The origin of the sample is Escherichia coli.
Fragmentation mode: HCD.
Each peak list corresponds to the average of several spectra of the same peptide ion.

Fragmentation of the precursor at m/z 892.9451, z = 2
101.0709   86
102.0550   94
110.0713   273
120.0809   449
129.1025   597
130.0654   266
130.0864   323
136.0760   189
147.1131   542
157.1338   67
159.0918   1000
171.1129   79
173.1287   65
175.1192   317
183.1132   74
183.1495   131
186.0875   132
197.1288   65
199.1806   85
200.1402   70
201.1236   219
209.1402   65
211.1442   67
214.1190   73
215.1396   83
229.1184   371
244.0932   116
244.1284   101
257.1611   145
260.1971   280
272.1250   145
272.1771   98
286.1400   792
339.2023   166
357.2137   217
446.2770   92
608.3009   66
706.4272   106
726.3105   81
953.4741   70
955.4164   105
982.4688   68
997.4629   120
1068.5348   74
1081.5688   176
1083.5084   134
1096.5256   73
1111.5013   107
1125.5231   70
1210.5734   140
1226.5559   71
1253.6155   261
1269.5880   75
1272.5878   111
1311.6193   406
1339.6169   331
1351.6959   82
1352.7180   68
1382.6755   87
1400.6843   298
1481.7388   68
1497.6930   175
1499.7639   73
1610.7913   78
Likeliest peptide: IDGVFGDTAVVNEWLK plus a sodium ion in place of a proton (+21.982 Da), site not determined
Assignment confidence: 99%
Species: Escherichia coli
Interpreted peaks: 102.0550 = imm(E) | 120.0809 = imm(F) | 129.1025 = y1-H2O | 130.0864 = y1-NH3 | 147.1131 = y1 | 159.0918 = imm(W) | 171.1129 = AV internal | 201.1236 = a2 | 214.1190 = VN internal | 229.1184 = b2 | 244.0932 = NE internal | 260.1971 = y2 | 272.1250 = DGV internal | 286.1400 = b3 | 446.2770 = y3 | 726.3105 = b7 | 997.4629 = b10 | 1068.5348 = a11 | 1096.5256 = b11 | 1210.5734 = b12 | 1253.6155 = y11 | 1311.6193 = a13 | 1339.6169 = b13 | 1382.6755 = y12-H2O | 1400.6843 = y12 | 1481.7388 = y13-H2O | 1499.7639 = y13